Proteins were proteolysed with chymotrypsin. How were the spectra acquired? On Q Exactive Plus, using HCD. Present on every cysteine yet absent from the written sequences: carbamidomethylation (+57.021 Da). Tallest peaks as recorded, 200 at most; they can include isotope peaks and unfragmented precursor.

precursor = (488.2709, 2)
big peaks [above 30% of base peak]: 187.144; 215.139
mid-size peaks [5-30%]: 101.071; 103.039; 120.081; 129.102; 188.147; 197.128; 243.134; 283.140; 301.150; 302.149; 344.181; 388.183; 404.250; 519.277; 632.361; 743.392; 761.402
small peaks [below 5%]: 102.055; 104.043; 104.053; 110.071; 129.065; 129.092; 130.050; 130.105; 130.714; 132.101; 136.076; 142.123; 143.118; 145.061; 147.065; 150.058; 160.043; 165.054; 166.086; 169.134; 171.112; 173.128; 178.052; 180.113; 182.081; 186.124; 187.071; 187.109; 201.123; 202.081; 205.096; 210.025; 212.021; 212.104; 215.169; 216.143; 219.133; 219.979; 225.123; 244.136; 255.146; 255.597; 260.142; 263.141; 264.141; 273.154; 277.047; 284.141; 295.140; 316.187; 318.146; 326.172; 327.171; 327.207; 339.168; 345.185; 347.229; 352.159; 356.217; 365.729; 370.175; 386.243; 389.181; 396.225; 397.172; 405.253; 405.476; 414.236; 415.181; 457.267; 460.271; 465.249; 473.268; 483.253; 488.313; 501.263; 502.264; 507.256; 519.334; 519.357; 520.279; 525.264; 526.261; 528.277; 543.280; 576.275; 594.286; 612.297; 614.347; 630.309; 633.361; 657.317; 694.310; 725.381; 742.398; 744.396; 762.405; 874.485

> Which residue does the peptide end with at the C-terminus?
Leucine or isoleucine (L/I)

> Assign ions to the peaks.
132.101  y1
219.133  y2
347.229  y3
404.250  y4
519.277  y5
260.142  y5++
632.361  y6
761.402  y7
874.485  y8
215.139  b2
344.181  b3
457.267  b4
201.123  y2-H2O
386.243  y4-H2O
501.263  y5-H2O
614.347  y6-H2O
743.392  y7-H2O
197.128  b2-H2O
326.172  b3-H2O
187.144  a2
316.187  a3
186.124  GK internal
225.123  LE-H2O internal
243.134  LE internal
255.146  GKS-H2O internal
273.154  GKS internal
301.150  N[Deamidated]GK internal
356.217  LEI internal
388.183  N[Deamidated]GKS internal
414.236  IN[Deamidated]GK internal
415.181  EIN[Deamidated]G internal
102.055  immonium E
188.147  a2 isotope
216.143  b2 isotope
244.136  LE internal isotope
345.185  b3 isotope
405.253  y4 isotope
502.264  y5-H2O isotope
520.279  y5 isotope
633.361  y6 isotope
744.396  y7-H2O isotope
762.405  y7 isotope

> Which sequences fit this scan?
TLEIN[Deamidated]GKSL
Estimated probability: 0.99